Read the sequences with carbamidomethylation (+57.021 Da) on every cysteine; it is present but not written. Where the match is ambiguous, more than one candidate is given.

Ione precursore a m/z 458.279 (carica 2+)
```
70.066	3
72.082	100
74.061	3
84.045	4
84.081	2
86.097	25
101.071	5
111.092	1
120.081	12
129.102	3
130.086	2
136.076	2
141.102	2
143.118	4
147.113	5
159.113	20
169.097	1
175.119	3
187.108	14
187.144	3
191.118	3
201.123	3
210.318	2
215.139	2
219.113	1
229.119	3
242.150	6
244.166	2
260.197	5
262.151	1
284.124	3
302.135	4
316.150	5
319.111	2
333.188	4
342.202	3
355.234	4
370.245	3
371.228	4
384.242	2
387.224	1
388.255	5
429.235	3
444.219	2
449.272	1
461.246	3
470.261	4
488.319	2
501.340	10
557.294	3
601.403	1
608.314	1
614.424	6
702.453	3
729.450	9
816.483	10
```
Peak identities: 147.113 -> y1; 260.197 -> y2; 388.255 -> y3; 501.340 -> y4; 614.424 -> y5; 729.450 -> y6; 816.483 -> y7; 187.108 -> b2; 302.135 -> b3; 129.102 -> y1-H2O; 130.086 -> y1-NH3; 370.245 -> y3-H2O; 371.228 -> y3-NH3; 169.097 -> b2-H2O; 284.124 -> b3-H2O; 159.113 -> a2; 449.272 -> prec-H2O 2+; 201.123 -> int(DI-CO); 229.119 -> int(DI); 242.150 -> int(LQ); 316.150 -> int(SDI); 342.202 -> int(DIL); 355.234 -> int(ILQ); 429.235 -> int(SDIL); 470.261 -> int(DILQ); 72.082 -> imm(V); 84.045 -> imm(Q-NH3); 84.081 -> imm(K-NH3); 86.097 -> imm(L/I); 101.071 -> imm(Q)
Peptide candidates:
1) VSDILQIK (confidence 99%)
Modifications: none
Chemical formula: C41H74N10O13
Calculated monoisotopic mass: 914.5437 Da
Cleavages seen: 7 of 7
Organism: Cupriavidus necator
Measured neutral mass: 914.543 Da

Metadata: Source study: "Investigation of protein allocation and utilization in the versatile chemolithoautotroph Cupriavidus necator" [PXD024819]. Organism of origin: Cupriavidus necator H16. Conditions of this sample: strain: H16 (DSM 428); genome: GCA_000009285.2; material: whole cells; setting: chemostat steady state; medium: minimal medium, ammonium limitation (fructose carbon source); dilution rate: 0.25 per hour. Protease used: trypsin. Instrument used: Q Exactive HF. Fragmentation used: HCD.